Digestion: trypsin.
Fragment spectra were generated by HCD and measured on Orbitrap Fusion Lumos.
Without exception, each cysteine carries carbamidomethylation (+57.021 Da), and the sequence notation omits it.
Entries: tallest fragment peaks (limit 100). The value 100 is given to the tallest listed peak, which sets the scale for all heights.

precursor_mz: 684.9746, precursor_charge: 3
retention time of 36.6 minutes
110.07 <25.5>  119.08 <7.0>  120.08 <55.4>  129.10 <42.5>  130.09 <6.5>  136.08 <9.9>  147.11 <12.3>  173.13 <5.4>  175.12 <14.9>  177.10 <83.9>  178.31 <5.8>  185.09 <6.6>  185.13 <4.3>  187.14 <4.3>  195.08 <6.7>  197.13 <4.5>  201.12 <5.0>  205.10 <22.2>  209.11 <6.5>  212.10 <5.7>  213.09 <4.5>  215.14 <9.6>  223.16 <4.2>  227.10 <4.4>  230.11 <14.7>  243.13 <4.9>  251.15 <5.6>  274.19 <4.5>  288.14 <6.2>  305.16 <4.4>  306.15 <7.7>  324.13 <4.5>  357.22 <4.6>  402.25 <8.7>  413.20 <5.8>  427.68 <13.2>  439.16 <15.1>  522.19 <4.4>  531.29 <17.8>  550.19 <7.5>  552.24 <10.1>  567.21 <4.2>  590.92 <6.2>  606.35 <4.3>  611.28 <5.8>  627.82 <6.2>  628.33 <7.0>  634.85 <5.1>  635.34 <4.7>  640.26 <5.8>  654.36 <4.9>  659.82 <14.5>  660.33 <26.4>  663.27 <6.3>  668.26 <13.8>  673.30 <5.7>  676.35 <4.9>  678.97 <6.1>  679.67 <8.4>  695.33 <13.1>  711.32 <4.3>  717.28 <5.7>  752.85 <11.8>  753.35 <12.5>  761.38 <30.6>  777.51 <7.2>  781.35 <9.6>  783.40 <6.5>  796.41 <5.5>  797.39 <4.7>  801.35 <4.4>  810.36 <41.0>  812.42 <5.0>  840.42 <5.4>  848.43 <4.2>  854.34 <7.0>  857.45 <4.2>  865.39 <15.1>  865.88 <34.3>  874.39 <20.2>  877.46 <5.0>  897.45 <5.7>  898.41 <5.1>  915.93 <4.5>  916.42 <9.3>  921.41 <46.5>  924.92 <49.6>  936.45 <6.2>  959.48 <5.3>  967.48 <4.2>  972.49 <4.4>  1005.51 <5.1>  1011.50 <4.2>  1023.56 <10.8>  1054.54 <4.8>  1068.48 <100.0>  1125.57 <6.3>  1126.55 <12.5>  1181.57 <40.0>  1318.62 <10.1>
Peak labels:
  175.12 y1
  274.19 y2
  402.25 y3
  531.29 y4
  660.33 y5
  761.38 y6
  921.41 y7
  1068.48 y8
  1181.57 y9
  1318.62 y10
  659.82 y10²⁺
  695.33 y11²⁺
  752.85 y12²⁺
  810.36 y13²⁺
  874.39 y14²⁺
  924.92 y15²⁺
  205.10 b2
  306.15 b3
  801.35 y13-H2O²⁺
  865.39 y14-H2O²⁺
  865.88 y14-NH3²⁺
  288.14 b3-H2O
  717.28 b7-H2O
  854.34 b8-H2O
  427.68 b8-H2O²⁺
  177.10 a2
  678.97 p-H2O³⁺
  209.11 AH internal
  212.10 TQ-H2O internal
  223.16 HI-CO internal
  230.11 TQ internal
  251.15 HI internal
  439.16 DDAH internal
  110.07 immonium H
  120.08 immonium F
  753.35 y12²⁺+i
Possible peptides:
1. GFTQDDAHIFCTEEQVR (0.99)
Mass error: +0.6 ppm
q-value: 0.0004
Measured neutral mass: 2051.902 Da
Stretches of unproven order: G1-F2